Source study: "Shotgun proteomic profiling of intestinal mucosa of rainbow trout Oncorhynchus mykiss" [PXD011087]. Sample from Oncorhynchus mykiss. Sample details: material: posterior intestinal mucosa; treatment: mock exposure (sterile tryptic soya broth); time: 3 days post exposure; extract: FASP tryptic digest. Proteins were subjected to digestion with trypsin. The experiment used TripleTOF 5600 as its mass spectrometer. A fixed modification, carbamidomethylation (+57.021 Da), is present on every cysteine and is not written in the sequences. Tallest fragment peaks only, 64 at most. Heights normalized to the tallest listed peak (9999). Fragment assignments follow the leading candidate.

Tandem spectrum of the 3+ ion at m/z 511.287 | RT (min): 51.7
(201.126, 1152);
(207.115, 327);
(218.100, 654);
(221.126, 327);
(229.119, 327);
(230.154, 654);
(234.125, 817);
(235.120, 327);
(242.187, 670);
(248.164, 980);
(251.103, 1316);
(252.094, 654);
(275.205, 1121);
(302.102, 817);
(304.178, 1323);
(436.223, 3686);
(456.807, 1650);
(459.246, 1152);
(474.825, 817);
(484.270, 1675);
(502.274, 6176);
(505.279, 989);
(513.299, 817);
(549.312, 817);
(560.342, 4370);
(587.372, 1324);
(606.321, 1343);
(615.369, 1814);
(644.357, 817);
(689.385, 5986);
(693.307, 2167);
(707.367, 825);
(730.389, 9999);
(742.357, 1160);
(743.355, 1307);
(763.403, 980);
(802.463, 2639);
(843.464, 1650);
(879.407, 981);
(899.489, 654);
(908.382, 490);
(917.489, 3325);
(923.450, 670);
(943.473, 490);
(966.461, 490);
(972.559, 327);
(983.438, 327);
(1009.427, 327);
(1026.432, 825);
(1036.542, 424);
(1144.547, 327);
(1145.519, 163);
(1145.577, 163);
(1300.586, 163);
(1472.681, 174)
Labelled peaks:
y2+ +KK: 275.205
y5+ +GDI: 560.342
y6+ +E: 689.385
y7+ +I: 802.463
y8+ +D: 917.489
y8++: 459.246
b2+ +RF: 304.178
b4+ +PT: 502.274
b5+ +I: 615.369
b6+ +D: 730.389
b7+ +I: 843.464
b10+ +EGD: 1144.547
y8-H2O+: 899.489
y11-NH3++: 606.321
b4-H2O+: 484.270
precursor-H2O+++: 505.279
int(ID): 229.119
int(IK): 242.187
Candidates, best first:
1. RFPTIDIEGDIKK (high, 99%)
Molecular formula: C69H114N18O21
Monoisotopic mass: 1530.8406 Da
Share of listed intensity explained: 60%
Order not shown by the fragments: R1-F2, P3-T4, G9-D10